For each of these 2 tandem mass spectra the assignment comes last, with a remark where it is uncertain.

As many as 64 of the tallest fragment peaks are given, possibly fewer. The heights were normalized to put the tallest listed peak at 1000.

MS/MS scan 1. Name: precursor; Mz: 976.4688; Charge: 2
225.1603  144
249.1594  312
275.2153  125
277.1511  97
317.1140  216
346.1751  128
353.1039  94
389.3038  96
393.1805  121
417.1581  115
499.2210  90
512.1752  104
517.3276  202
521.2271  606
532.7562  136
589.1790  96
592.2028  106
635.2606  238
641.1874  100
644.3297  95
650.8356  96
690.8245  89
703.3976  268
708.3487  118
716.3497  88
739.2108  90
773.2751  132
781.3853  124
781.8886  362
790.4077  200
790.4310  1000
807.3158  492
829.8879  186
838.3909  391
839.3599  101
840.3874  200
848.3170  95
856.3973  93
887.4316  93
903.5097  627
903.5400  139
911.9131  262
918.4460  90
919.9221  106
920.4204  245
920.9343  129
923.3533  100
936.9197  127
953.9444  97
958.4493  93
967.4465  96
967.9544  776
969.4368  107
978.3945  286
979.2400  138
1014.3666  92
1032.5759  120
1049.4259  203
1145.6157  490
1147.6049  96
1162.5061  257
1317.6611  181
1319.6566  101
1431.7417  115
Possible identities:
1. IYDQ[Deamidated]NGDNQISGEEIKK | 0.50
2. IYDQN[Deamidated]GDNQISGEEIKK | 0.50
The fragments leave the site open.
Measured neutral mass: 1950.923 Da
Assignments, taking the likeliest candidate: 517.3276 y4, 703.3976 y6, 790.4310 y7, 903.5097 y8, 1145.6157 y10, 1317.6611 y12, 716.3497 y13 2+, 838.3909 y15 2+, 919.9221 y16 2+, 277.1511 b2, 521.2271 b4, 635.2606 b5, 807.3158 b7, 1049.4259 b9, 1162.5061 b10, 650.8356 y12-NH3 2+, 829.8879 y15-NH3 2+, 249.1594 a2, 967.4465 p-H2O 2+, 967.9544 p-NH3 2+

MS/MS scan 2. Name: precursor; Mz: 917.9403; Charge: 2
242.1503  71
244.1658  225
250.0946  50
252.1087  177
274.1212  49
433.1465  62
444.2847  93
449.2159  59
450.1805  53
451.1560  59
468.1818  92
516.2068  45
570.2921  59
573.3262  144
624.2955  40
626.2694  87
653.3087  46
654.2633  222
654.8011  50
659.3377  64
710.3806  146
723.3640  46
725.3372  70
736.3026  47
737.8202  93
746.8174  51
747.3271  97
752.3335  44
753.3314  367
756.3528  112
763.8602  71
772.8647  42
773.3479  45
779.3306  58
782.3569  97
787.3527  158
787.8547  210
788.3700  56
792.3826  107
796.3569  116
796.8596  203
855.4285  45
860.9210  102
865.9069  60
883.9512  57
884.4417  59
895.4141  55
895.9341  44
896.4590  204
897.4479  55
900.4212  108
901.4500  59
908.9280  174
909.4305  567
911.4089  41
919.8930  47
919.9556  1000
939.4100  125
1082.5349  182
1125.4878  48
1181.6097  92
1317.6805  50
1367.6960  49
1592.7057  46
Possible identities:
1. NHTDWVWWHETVPK | 0.75
Measured neutral mass: 1833.866 Da
Assignments: 244.1658 y2, 444.2847 y4, 573.3262 y5, 710.3806 y6, 896.4590 y7, 1082.5349 y8, 1181.6097 y9, 1367.6960 y10, 792.3826 y12 2+, 860.9210 y13 2+, 252.1087 b2, 468.1818 b4, 654.2633 b5, 753.3314 b6, 939.4100 b7, 1125.4878 b8, 746.8174 b11 2+, 796.3569 b12 2+, 450.1805 b4-H2O, 451.1560 b4-NH3, 736.3026 b6-NH3, 737.8202 b11-H2O 2+, 787.3527 b12-H2O 2+, 787.8547 b12-NH3 2+, 626.2694 a5, 725.3372 a6, 911.4089 a7, 908.9280 p-H2O 2+, 909.4305 p-NH3 2+, 796.8596 b12 2+ isotope

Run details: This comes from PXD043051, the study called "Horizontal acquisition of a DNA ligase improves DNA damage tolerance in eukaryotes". The sample comes from Adineta vaga. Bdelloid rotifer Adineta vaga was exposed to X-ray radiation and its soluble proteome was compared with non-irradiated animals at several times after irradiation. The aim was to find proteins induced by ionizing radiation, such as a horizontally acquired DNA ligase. Proteins were digested with trypsin. Instrument for these spectra: timsTOF Pro.